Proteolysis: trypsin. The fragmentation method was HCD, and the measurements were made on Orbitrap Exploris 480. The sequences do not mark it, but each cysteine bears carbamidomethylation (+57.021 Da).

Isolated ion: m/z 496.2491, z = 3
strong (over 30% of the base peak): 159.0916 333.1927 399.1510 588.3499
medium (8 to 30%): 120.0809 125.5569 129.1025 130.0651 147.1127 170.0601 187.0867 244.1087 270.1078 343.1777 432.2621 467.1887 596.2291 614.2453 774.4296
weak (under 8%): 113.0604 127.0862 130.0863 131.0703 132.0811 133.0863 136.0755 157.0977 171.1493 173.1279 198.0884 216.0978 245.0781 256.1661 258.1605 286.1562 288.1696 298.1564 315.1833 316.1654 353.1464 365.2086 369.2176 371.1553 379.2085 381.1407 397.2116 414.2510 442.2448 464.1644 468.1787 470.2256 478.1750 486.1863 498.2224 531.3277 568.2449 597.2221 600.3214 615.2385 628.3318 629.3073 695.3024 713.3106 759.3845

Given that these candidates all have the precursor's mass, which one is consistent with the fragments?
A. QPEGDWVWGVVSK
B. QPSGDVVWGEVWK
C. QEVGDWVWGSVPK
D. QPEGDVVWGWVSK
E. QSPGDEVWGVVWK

Choice E, QSPGDEVWGVVWK.

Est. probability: 0.99
Explained peaks: y1-H2O (129.1025) | y1-NH3 (130.0863) | y1 (147.1127) | internal-GV (157.0977) | immonium W (159.0916) | b2-H2O (198.0884) | b2 (216.0978) | internal-WG (244.1087) | internal-DE (245.0781) | internal-GVV (256.1661) | internal-VW-CO (258.1605) | internal-PGD (270.1078) | internal-VW (286.1562) | y2-H2O (315.1833) | y2-NH3 (316.1654) | y2 (333.1927) | internal-VWG (343.1777) | b4-NH3 (353.1464) | y6-NH3++ (379.2085) | internal-PGDE (399.1510) | y3-H2O (414.2510) | y3 (432.2621) | internal-VWGV (442.2448) | b5-H2O (467.1887) | internal-PGDEV (498.2224) | y4 (531.3277) | y5 (588.3499) | b6-H2O (596.2291) | b6 (614.2453) | b7-H2O (695.3024) | b7 (713.3106) | y6 (774.4296)